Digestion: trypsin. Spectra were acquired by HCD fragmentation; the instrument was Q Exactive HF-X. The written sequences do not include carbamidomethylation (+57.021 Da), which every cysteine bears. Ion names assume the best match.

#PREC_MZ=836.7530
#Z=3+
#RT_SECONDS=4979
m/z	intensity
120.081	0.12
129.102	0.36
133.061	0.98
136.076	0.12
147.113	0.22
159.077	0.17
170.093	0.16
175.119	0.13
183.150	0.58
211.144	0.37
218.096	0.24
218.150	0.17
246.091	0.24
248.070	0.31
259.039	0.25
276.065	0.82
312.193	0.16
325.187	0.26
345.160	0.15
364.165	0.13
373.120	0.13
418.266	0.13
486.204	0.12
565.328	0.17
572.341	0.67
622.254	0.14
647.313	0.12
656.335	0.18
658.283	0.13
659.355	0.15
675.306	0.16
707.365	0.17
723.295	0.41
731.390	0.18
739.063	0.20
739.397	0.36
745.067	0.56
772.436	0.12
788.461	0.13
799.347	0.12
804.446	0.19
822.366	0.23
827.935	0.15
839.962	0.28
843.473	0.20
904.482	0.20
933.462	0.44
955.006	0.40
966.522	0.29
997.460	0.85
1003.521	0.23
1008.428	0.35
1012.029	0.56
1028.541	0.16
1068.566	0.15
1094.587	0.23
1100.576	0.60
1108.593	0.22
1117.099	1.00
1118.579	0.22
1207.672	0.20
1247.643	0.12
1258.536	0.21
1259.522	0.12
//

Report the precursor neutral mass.
Take the m/z, subtract 1.00728, multiply what remains by 3, and you get 2507.237 Da.

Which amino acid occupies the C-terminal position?
Lysine, K.

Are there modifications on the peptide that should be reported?
No, none to report.

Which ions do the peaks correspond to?
y1 (147.113), y2 (218.150), y4 (418.266), y5 (565.328), y9 (966.522), y10 (1094.587), y11 (1207.672), y15 2+ (804.446), y16 2+ (839.962), y17 2+ (904.482), y18 2+ (955.006), y19 2+ (1012.029), y20 2+ (1068.566), y21 2+ (1117.099), y21 3+ (745.067), b2 (276.065), b3 (373.120), b4 (486.204), y1-H2O (129.102), y19-NH3 2+ (1003.521), y21-NH3 2+ (1108.593), a2 (248.070), internal-PLN (325.187), imm F (120.081)

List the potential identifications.
DCPLNTEAASNKLQSSNIFTVAK, probability 99%